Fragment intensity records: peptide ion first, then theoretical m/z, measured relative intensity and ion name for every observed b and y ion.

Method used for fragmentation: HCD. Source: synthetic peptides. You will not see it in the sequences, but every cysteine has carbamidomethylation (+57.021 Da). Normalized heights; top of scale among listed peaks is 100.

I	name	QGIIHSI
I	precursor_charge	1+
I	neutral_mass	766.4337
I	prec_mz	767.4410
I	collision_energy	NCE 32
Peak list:
186.087 -> I=11 <b2>
299.171 -> I=41 <b3>
356.193 -> I=100 <y3>
412.255 -> I=8 <b4>
469.277 -> I=18 <y4>
549.314 -> I=23 <b5>
636.346 -> I=12 <b6>
639.382 -> I=3 <y6>

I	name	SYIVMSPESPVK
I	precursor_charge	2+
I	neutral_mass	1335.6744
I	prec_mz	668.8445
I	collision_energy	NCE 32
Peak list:
147.113 -> I=7 <y1>
246.181 -> I=1 <y2>
251.103 -> I=100 <b2>
328.684 -> I=2 <y6^2>
343.234 -> I=30 <y3>
364.187 -> I=59 <b3>
430.266 -> I=24 <y4>
463.255 -> I=11 <b4>
559.309 -> I=3 <y5>
594.296 -> I=1 <b5>
656.361 -> I=46 <y6>
743.393 -> I=56 <y7>
874.434 -> I=77 <y8>
973.502 -> I=65 <y9>
1086.586 -> I=21 <y10>

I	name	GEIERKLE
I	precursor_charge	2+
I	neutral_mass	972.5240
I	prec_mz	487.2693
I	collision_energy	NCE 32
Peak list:
148.060 -> I=31 <y1>
187.071 -> I=46 <b2>
261.145 -> I=19 <y2>
273.174 -> I=3 <y4^2>
300.155 -> I=11 <b3>
337.695 -> I=5 <y5^2>
357.201 -> I=2 <b6^2>
389.239 -> I=8 <y3>
394.237 -> I=70 <y6^2>
413.743 -> I=61 <b7^2>
458.759 -> I=17 <y7^2>
545.341 -> I=33 <y4>
585.299 -> I=9 <b5>
674.383 -> I=85 <y5>
713.394 -> I=66 <b6>
787.467 -> I=100 <y6>
826.478 -> I=10 <b7>

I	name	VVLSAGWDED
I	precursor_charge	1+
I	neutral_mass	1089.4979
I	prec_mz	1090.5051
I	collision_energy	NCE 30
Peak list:
199.144 -> I=100 <b2>
263.087 -> I=13 <y2>
312.228 -> I=30 <b3>
378.114 -> I=30 <y3>
399.260 -> I=26 <b4>
527.319 -> I=34 <b6>
564.194 -> I=29 <y4>
621.215 -> I=10 <y5>
692.252 -> I=11 <y6>
713.398 -> I=18 <b7>
779.284 -> I=17 <y7>

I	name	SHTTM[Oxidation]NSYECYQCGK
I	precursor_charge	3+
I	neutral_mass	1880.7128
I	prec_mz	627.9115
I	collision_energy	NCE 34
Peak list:
147.113 -> I=44 <y1>
204.134 -> I=35 <y2>
225.098 -> I=55 <b2>
326.146 -> I=16 <b3>
344.640 -> I=4 <b6^2>
364.165 -> I=99 <y3>
388.156 -> I=51 <b7^2>
408.162 -> I=7 <y6^2>
427.194 -> I=16 <b4>
492.223 -> I=39 <y4>
574.229 -> I=39 <b5>
655.287 -> I=75 <y5>
688.272 -> I=42 <b6>
775.304 -> I=37 <b7>
815.317 -> I=100 <y6>
938.367 -> I=8 <b8>
944.360 -> I=97 <y7>
1067.410 -> I=9 <b9>
1107.423 -> I=37 <y8>

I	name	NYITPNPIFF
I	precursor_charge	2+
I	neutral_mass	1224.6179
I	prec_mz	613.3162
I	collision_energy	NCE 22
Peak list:
166.086 -> I=52 <y1>
278.114 -> I=12 <b2>
313.155 -> I=100 <y2>
391.198 -> I=15 <b3>
492.245 -> I=13 <b4>
523.292 -> I=17 <y4>
703.341 -> I=26 <b6>
734.387 -> I=14 <y6>
835.435 -> I=6 <y7>
913.478 -> I=61 <b8>
1060.546 -> I=20 <b9>

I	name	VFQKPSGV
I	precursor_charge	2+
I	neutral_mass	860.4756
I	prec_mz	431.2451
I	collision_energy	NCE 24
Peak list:
118.086 -> I=18 <y1>
175.108 -> I=6 <y2>
247.144 -> I=45 <b2>
359.193 -> I=28 <y4>
375.203 -> I=6 <b3>
381.711 -> I=35 <y7^2>
487.287 -> I=28 <y5>
615.346 -> I=100 <y6>
744.404 -> I=4 <b7>
762.414 -> I=46 <y7>

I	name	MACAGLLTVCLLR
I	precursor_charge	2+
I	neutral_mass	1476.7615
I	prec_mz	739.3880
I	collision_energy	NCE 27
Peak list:
175.119 -> I=12 <y1>
203.085 -> I=10 <b2>
288.203 -> I=8 <y2>
363.116 -> I=41 <b3>
401.287 -> I=5 <y3>
434.153 -> I=10 <b4>
491.174 -> I=12 <b5>
561.318 -> I=26 <y4>
604.258 -> I=22 <b6>
638.349 -> I=20 <y11^2>
660.386 -> I=25 <y5>
673.868 -> I=16 <y12^2>
717.342 -> I=12 <b7>
761.434 -> I=87 <y6>
818.390 -> I=4 <b8>
874.518 -> I=100 <y7>
987.602 -> I=29 <y8>
1044.623 -> I=92 <y9>
1115.661 -> I=53 <y10>
1275.691 -> I=15 <y11>
1346.728 -> I=4 <y12>